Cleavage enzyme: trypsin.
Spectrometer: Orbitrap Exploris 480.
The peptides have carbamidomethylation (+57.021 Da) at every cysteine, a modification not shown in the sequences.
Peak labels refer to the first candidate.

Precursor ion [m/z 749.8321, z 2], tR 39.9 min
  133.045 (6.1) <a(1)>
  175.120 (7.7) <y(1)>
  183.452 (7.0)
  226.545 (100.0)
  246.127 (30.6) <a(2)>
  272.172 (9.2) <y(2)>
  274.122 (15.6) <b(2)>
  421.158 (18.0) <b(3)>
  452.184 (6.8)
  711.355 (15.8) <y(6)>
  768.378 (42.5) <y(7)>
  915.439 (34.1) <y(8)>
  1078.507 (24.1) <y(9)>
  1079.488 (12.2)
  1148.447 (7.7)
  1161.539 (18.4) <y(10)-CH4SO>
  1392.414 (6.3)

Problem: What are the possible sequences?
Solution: CIM(+15.99)YFGPNNNPR
Certainty: 99%
Next best: none in contention

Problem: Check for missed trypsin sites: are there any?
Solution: There are none.

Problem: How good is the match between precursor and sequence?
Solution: The theoretical m/z is 749.8319, which gives an error of +0.2 ppm.

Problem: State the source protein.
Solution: Glycosyltransferase family 4 protein (DAEQUDRAFT_761581, A0A165TYH1, Daedalea quercina), residues 212 to 223 (shared; other genes: 1).